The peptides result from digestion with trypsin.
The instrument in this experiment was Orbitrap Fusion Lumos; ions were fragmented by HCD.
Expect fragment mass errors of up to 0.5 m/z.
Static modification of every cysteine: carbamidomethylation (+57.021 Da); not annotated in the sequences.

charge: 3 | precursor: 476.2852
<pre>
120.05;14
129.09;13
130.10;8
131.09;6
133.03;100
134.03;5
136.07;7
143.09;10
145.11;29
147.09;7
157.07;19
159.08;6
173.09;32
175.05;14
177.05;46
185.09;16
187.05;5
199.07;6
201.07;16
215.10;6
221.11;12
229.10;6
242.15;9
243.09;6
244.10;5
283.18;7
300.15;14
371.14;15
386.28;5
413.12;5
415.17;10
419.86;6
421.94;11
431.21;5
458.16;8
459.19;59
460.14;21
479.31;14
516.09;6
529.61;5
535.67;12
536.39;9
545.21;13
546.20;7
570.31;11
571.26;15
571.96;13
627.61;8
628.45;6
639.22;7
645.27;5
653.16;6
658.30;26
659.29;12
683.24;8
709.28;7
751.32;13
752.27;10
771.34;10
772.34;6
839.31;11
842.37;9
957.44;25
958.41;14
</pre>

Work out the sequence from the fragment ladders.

The uncharged mass of the precursor at m/z 476.2852 (3+) is 1425.834 Da.

Take water plus a proton (19.018) as the start and read the y series from the C-terminus:
y1 175.05: +156.03 = R
y3 431.21: +256.16 = tentatively K/Q + K/Q
y4 545.21: +114.00 = N
y5 658.30: +113.09 = L/I
y6 771.34: +113.04 = L/I
y7 842.37: +71.03 = A
y8 957.44: +115.07 = D
Step from the last y ion to MH+: 469.40 = an unassigned stretch

Reading, N- to C-terminus: (469.40 Da)DALLN(256.16 Da)R (unresolved stretches are given as masses). Read L as L or I.

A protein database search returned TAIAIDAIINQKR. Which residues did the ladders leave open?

469.40 = TAIAI (calculated 469.290)
256.16 = QK (calculated 256.154)
The peptide's calculated mass is 1425.830 Da.

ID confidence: very strong, 99%
Assignments: b2 (173.09) | a2 (145.11) | y5 (658.30) | y8 (957.44) | y1-18 (157.07) | y10^2+ (571.26) | y8^2+ (479.31) | y8 iso1 (958.41) | y1 (175.05) | b8-18 (751.32) | y4 (545.21) | y9^2+ (535.67) | y5 iso1 (659.29) | y7^2+ (421.94) | y6 (771.34) | y7 (842.37) | y6 iso1 (772.34) | y6^2+ (386.28) | y3 (431.21)